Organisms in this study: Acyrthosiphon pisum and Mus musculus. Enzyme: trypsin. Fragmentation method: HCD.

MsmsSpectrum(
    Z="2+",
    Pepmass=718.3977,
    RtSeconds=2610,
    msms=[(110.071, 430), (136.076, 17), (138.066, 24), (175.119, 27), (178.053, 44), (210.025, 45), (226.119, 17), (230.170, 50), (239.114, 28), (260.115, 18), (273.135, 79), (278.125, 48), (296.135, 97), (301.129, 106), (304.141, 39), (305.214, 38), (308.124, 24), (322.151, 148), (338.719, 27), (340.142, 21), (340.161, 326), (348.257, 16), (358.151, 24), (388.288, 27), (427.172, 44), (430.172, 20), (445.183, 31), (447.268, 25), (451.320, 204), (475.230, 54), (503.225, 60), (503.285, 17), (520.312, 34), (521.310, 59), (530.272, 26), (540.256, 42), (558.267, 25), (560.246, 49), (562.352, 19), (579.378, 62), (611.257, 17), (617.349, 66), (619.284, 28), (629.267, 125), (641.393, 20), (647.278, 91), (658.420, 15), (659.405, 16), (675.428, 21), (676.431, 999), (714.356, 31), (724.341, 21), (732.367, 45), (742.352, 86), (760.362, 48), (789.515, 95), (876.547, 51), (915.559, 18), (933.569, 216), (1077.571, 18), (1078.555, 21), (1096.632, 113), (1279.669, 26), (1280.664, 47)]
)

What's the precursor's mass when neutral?
It comes to 1434.781 Da, via (m/z − 1.00728) × 2.

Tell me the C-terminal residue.
K (lysine).

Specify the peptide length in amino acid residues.
Its length is 10 residues.

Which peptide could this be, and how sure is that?
TTHYGSLPQK(+304.21)
Certainty: very strong, 99%
Alternative assignments: none in contention

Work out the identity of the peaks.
[(110.071, "immonium H"), (136.076, "immonium Y"), (226.119, "PQ internal"), (239.114, "TH internal"), (273.135, "HY-CO internal"), (301.129, "HY internal"), (305.214, "tag ion"), (308.124, "YGS internal"), (322.151, "b3-H2O+"), (340.161, "b3+"), (358.151, "HYG internal"), (445.183, "HYGS internal"), (451.320, "y1+"), (475.230, "a4+"), (503.225, "b4+"), (560.246, "b5+"), (562.352, "y2-NH3+"), (579.378, "y2+"), (617.349, "y8++"), (619.284, "a6+"), (629.267, "b6-H2O+"), (647.278, "b6+"), (658.420, "y3-H2O+"), (659.405, "y3-NH3+"), (676.431, "y3+"), (732.367, "a7+"), (742.352, "b7-H2O+"), (760.362, "b7+"), (789.515, "y4+"), (876.547, "y5+"), (915.559, "y6-H2O+"), (933.569, "y6+"), (1096.632, "y7+")]

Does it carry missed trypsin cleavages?
Count: 0.

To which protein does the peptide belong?
Myelin basic protein (Mbp, P04370, Mus musculus), residues 196 to 205.

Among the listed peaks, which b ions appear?
b3, b4, b5, b6 and b7.

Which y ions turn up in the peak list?
y1, y2, y3, y4, y5, y6, y7 and y8.